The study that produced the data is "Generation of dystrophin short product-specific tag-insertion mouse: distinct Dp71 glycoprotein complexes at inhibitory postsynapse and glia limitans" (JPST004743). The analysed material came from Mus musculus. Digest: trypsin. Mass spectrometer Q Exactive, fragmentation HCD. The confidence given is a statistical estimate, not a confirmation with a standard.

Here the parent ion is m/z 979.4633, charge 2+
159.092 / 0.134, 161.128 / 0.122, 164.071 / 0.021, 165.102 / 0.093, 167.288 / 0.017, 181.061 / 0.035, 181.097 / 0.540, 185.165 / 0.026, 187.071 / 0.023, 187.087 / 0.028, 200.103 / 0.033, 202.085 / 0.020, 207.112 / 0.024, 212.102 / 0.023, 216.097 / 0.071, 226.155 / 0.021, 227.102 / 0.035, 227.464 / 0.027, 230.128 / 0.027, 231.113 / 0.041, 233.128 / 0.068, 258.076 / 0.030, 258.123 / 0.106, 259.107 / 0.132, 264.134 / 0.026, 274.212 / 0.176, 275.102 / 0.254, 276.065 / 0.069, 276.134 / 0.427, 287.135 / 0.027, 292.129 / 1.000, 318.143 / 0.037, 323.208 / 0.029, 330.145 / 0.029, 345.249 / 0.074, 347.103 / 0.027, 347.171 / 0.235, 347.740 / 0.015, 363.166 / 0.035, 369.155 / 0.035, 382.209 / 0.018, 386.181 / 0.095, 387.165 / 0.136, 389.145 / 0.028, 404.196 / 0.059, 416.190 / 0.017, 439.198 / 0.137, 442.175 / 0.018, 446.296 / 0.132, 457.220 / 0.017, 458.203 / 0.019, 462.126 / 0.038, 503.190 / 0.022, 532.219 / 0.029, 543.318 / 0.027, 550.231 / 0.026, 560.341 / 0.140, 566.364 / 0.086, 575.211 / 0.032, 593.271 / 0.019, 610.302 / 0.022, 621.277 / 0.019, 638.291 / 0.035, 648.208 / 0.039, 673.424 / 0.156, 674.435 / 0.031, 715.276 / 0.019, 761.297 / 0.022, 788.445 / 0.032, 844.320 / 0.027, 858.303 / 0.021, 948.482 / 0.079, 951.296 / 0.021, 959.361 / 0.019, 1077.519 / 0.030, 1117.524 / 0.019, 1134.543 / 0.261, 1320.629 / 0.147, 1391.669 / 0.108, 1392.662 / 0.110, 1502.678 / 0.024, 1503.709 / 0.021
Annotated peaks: nothing assigned
Best hit: unassigned